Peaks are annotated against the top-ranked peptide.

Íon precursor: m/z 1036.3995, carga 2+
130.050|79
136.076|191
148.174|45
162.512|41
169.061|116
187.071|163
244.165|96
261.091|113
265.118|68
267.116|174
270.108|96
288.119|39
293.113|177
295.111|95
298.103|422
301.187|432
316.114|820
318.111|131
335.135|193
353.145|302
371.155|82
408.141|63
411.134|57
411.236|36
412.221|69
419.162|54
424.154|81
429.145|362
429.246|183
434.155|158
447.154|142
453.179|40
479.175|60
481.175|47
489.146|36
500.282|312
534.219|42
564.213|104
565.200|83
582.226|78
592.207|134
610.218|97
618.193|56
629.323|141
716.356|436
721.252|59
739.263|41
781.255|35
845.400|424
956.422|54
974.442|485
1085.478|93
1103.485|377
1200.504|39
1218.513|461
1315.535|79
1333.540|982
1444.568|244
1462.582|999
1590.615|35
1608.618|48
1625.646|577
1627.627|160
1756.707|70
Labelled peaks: {"y2 +PK": 244.17, "y3 +G": 301.19, "y4 +Q": 429.25, "y5 +A": 500.28, "y6 +E": 629.32, "y7 +S": 716.36, "y8 +E": 845.40, "y9 +E": 974.44, "y10 +E": 1103.49, "y11 +D": 1218.51, "y12 +D": 1333.54, "y13 +E": 1462.58, "y14 +Y": 1625.65, "b2 +EG": 187.07, "b3 +E": 316.11, "b4 +M": 447.15, "b5 +Y": 610.22, "b6 +E": 739.26, "y4-18": 411.24, "y4-17": 412.22, "y10-18": 1085.48, "y11-18": 1200.50, "y12-18": 1315.54, "y13-18": 1444.57, "y14-17": 1608.62, "b2-18": 169.06, "b3-18": 298.10, "b4-18": 429.15, "b5-18": 592.21, "b6-18": 721.25, "a3": 288.12, "a4": 419.16, "a5": 582.23, "int EM": 261.09, "int YE-28": 265.12, "int MY-28": 267.12, "int YE": 293.11, "int MY": 295.11, "int GEM": 318.11, "int YED": 408.14, "int EMY": 424.15, "int GEMY": 481.18, "int EDDE": 489.15, "Imm-Y": 136.08}
Sequence: EGEMYEDDEEESEAQGPK [0.99]
Mods: none
Bond coverage: 15 of 17
Neutral mass: 2070.784 Da
Order not fixed by the main ion series: E1-G2, P17-K18

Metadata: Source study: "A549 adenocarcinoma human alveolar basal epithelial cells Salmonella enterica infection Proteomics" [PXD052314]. Species listed for the study: Escherichia coli and Homo sapiens. The sample: strain: A549; material: cells. The samples were not digested with a protease. Instrument = Orbitrap Exploris 480; fragmentation = HCD.